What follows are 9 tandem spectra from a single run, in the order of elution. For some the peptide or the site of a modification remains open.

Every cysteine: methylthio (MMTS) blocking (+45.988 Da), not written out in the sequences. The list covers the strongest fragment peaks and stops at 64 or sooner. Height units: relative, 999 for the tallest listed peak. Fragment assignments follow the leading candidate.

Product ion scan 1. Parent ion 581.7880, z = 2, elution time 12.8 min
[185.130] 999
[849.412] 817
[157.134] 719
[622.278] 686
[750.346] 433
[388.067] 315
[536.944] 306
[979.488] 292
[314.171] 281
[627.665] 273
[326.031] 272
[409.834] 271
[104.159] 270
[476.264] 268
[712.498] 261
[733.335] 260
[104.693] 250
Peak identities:
- 157.134: a2
- 185.130: b2
- 314.171: b3
- 849.412: y7
Assignment: ALESSYHLDK (about even, 60%)

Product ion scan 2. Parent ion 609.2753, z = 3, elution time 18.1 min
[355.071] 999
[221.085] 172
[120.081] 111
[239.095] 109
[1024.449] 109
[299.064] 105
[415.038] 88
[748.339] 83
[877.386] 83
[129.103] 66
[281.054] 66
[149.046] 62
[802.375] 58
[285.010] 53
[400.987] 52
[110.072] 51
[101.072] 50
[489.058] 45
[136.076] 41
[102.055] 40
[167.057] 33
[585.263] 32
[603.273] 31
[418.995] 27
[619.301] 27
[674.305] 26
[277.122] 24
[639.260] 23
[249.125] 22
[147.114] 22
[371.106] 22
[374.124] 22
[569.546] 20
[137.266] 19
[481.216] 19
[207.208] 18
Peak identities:
- 101.072: imm(Q)
- 102.055: imm(E)
- 120.081: imm(F)
- 129.103: y1-H2O
- 147.114: y1
- 374.124: internal-EED
- 585.263: b6-H2O
- 603.273: b6
- 619.301: y5
- 674.305: b7
- 748.339: y6
- 802.375: b8
- 877.386: y7
- 1024.449: y8
Assignment: NKDGSTAQFEEDEEVK (highly likely, 90%)
Precursor mass error: +1.5 ppm

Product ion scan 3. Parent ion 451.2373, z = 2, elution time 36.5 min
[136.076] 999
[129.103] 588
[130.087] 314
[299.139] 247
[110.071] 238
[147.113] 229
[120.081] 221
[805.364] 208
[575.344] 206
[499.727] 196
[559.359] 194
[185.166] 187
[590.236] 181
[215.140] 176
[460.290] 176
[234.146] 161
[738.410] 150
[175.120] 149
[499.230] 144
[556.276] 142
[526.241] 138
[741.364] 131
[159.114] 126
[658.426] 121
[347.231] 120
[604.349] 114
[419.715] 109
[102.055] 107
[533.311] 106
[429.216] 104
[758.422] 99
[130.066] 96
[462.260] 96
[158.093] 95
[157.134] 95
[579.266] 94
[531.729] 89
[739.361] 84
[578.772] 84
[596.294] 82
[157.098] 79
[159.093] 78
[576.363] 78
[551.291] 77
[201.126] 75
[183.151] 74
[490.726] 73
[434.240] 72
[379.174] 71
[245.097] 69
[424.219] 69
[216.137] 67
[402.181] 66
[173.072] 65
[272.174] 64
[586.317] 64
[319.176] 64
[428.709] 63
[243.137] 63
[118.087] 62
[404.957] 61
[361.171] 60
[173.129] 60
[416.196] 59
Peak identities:
- 129.103: y1-H2O
- 130.087: y1-NH3
- 136.076: imm(Y)
- 147.113: y1
- 216.137: y2-H2O
- 234.146: y2
- 299.139: a2
- 347.231: y3
- 462.260: y4
- 575.344: y5
- 738.410: y6
Assignment: YYIDISK (almost certain, 99%)
Precursor mass error: +0.8 ppm

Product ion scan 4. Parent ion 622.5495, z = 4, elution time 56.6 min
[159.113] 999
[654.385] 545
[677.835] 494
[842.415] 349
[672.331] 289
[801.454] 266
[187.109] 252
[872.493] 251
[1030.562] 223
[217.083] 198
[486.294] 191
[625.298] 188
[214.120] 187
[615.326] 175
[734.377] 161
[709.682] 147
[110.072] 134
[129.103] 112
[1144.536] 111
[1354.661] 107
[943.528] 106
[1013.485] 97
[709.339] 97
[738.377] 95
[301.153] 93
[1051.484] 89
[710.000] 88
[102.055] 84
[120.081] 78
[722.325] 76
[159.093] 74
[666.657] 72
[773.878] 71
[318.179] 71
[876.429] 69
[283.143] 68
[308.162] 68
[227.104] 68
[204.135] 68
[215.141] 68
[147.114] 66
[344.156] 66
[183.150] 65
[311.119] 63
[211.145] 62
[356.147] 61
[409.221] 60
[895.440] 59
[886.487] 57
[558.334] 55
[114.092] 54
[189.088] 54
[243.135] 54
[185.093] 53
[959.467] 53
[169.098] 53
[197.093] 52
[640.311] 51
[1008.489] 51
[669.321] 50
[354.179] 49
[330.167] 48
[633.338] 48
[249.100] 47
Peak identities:
- 102.055: a1
- 110.072: imm(H)
- 120.081: imm(F)
- 159.093: imm(W)
- 409.221: y3
- 625.298: y5
- 672.331: y16^3
- 738.377: y6
- 773.878: y12^2
- 959.467: y15^2
Assignment: ETIEPEEIKENWNHITDFSR (highly likely, 90%)
Precursor mass error: -1.0 ppm

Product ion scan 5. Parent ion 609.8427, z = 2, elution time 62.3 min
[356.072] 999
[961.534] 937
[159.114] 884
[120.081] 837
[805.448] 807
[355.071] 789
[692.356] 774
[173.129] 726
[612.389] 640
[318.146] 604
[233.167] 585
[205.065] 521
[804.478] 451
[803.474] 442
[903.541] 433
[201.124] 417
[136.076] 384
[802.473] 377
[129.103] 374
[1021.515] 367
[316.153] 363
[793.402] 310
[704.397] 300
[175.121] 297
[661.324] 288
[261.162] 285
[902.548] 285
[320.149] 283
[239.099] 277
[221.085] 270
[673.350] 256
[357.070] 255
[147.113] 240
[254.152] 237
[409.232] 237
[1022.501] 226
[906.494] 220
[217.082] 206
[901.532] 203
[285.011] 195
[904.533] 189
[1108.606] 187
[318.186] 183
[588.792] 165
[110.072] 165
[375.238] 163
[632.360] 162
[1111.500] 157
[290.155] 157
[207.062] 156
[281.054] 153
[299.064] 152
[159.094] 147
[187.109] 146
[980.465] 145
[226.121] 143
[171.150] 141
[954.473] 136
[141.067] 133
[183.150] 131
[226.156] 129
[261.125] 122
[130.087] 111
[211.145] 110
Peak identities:
- 129.103: y1-H2O
- 130.087: y1-NH3
- 141.067: b2-CH4SO
- 147.113: y1
- 201.124: y2-NH3
- 205.065: b2
- 254.152: b3-CH4SO
- 290.155: a3
- 318.146: b3
- 632.360: y6
- 802.473: y8
- 901.532: y9
Assignment: M(+15.99)GLVGLAETLAK (highly likely, 90%)
Precursor mass error: +1.5 ppm

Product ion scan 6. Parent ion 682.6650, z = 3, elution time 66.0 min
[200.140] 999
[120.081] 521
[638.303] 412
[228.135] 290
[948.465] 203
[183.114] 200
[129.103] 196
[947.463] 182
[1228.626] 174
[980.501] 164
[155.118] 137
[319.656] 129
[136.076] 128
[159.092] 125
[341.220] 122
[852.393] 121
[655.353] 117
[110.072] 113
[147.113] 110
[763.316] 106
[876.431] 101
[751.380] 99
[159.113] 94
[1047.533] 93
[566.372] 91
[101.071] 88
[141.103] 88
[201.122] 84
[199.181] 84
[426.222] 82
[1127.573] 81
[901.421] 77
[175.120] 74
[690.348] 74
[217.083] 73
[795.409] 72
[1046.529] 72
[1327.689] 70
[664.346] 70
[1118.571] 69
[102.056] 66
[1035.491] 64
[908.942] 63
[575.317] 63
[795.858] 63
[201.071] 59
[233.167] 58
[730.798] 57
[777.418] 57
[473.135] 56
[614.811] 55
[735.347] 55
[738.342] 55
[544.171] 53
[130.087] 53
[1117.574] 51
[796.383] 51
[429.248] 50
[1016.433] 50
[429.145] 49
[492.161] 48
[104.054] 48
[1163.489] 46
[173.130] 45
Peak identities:
- 101.071: imm(Q)
- 104.054: imm(M)
- 120.081: imm(F)
- 129.103: y1-H2O
- 130.087: y1-NH3
- 136.076: imm(Y)
- 147.113: y1
- 200.140: a2
- 228.135: b2
- 492.161: internal-QCDV
- 614.811: y10^2
- 664.346: y11^2
- 777.418: y6-H2O
- 980.501: y8
- 1127.573: y9
- 1228.626: y10
- 1327.689: y11
Assignment: NIQCDVVTFGQYMRPTK (highly likely, 90%)
Precursor mass error: +9.7 ppm

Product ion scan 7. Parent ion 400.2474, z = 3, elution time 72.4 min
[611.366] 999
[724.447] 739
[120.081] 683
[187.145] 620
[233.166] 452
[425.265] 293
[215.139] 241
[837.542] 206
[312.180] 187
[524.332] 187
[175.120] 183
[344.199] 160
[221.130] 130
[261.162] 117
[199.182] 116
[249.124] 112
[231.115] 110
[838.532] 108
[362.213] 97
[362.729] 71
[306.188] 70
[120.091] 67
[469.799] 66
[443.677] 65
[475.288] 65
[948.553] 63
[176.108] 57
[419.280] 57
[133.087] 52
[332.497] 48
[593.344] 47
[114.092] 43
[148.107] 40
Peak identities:
- 120.081: imm(F)
- 175.120: y1
- 187.145: internal-TL-CO
- 215.139: internal-TL
- 221.130: internal-FT-CO
- 231.115: internal-FT-H2O
- 233.166: a2
- 249.124: internal-FT
- 261.162: b2
- 306.188: y5^2
- 312.180: y2
- 344.199: b3-H2O
- 362.213: b3
- 362.729: y6^2
- 425.265: y3
- 469.799: y8^2
- 475.288: b4
- 524.332: y4
- 593.344: y5-H2O
- 611.366: y5
- 724.447: y6
- 837.542: y7
Assignment: IFTLLSVLHR (almost certain, 99%)
Precursor mass error: -2.5 ppm

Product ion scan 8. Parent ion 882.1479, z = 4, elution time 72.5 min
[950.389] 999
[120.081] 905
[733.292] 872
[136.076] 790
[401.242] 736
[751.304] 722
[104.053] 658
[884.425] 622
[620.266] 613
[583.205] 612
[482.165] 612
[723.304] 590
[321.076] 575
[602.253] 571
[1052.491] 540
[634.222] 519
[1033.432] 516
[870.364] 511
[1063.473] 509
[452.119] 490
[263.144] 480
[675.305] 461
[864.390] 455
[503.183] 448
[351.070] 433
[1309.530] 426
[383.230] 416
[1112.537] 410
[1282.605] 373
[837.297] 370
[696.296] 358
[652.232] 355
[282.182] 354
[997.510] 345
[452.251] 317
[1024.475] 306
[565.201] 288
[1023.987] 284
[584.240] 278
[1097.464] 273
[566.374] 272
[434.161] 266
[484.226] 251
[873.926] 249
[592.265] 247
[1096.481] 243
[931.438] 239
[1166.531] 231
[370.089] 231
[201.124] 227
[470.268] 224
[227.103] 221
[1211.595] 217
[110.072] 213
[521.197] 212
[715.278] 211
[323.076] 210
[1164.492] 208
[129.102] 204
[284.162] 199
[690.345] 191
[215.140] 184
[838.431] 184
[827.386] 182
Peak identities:
- 104.053: imm(M)
- 110.072: imm(H)
- 120.081: imm(F)
- 470.268: y4-H2O
- 690.345: y6
- 827.386: y7
- 837.297: b8
- 873.926: y16^2
- 884.425: y8
- 931.438: y17^2
- 950.389: b9
- 997.510: y9
- 1023.987: y19^2
- 1052.491: y20^2
- 1063.473: b10
- 1112.537: y10
- 1166.531: y22^2
- 1211.595: y11
- 1309.530: b12
Assignment: DEHPGGDEIIMDLGGQDATESFVDIGHSDEALR (highly likely, 90%)
Precursor mass error: -0.4 ppm

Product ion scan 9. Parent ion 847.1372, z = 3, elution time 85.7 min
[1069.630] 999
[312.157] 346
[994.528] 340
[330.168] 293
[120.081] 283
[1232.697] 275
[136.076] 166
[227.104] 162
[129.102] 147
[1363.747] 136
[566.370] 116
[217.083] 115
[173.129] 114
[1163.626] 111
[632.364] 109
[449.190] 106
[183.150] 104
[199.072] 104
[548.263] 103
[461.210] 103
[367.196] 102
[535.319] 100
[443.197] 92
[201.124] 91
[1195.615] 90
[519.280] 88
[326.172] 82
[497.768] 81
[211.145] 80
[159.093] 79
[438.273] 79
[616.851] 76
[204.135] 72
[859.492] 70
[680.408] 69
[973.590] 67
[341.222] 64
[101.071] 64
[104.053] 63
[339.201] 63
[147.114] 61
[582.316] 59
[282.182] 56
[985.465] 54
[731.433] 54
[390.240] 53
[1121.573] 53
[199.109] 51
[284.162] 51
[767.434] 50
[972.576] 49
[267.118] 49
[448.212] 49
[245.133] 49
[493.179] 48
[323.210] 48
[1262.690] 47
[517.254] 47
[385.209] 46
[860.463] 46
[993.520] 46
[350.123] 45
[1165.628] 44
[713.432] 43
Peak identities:
- 120.081: imm(F)
- 129.102: y1-H2O
- 136.076: imm(Y)
- 147.114: y1
- 159.093: imm(W)
- 173.129: a2
- 201.124: b2
- 282.182: internal-AIP
- 341.222: internal-LIN
- 497.768: y8^2
- 582.316: b10^2
- 993.520: b8
- 994.528: y8
- 1163.626: b10
- 1262.690: b11
Assignment: ISHWLINELGVVAIPPTEFYIK (highly likely, 90%)
Precursor mass error: +0.4 ppm

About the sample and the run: The sample was prepared from Saccharomyces cerevisiae. The study screens AMPylated (and phosphorylated) proteins in yeast mitochondria from wild-type cells and cells lacking the SelO-family AMPylase Fmp40. Percoll-purified mitochondria from both strains were analysed label-free, alongside Trx3-myc pull-downs from both backgrounds. A role for Atp16 serine 29 modification in ATP synthase coupling was then tested with point mutants. Percoll-gradient purified mitochondria from YPGlyA-grown cells, guanidine lysis, acetone precipitation, tryptic digestion; Evosep One with Orbitrap Exploris 480, DDA positive mode; searches include phosphoadenosine (HKSTY) and phosphorylation variable modifications. Conditions of this sample: material: mitochondria; method: Orbitrap Exploris 480, DDA positive mode. The protease used was trypsin.